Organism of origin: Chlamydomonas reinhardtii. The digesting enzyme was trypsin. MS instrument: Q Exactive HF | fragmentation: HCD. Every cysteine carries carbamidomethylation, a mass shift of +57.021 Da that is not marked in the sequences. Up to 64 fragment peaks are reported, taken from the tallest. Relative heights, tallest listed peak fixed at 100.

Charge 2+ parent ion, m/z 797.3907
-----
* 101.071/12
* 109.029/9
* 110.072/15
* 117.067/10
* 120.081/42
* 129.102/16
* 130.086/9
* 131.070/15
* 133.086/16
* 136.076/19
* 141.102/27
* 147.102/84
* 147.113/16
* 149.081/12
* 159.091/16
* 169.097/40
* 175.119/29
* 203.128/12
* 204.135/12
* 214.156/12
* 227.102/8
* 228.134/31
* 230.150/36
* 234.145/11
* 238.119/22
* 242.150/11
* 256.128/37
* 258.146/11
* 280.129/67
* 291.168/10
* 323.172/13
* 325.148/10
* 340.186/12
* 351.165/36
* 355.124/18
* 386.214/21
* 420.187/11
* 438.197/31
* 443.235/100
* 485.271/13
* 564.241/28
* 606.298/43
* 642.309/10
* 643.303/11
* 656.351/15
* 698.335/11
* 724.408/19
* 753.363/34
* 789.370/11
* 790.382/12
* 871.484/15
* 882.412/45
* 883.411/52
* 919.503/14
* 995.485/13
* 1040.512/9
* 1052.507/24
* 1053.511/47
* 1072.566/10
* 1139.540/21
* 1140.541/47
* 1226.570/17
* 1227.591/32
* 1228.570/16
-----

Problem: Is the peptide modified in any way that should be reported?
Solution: No, there is none to report.

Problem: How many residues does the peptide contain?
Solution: Residue count: 15.

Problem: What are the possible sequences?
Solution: QAPASSGIEFYGPNR (99%)

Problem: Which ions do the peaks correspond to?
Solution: 443.235 (y4); 280.129 (b3-17); 882.412 (y7); 606.298 (y5); 120.081 (Imm-F); 256.128 (PAS internal); 351.165 (b4-17); 753.363 (y6); 438.197 (b5-17); 175.119 (y1); 1052.507 (y9); 238.119 (PAS-18 internal); 386.214 (y3); 1139.540 (y10); 136.076 (Imm-Y); 1226.570 (y11); 995.485 (y8); 101.071 (a1); 258.146 (SGI internal)

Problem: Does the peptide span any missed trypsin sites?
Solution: No missed cleavages.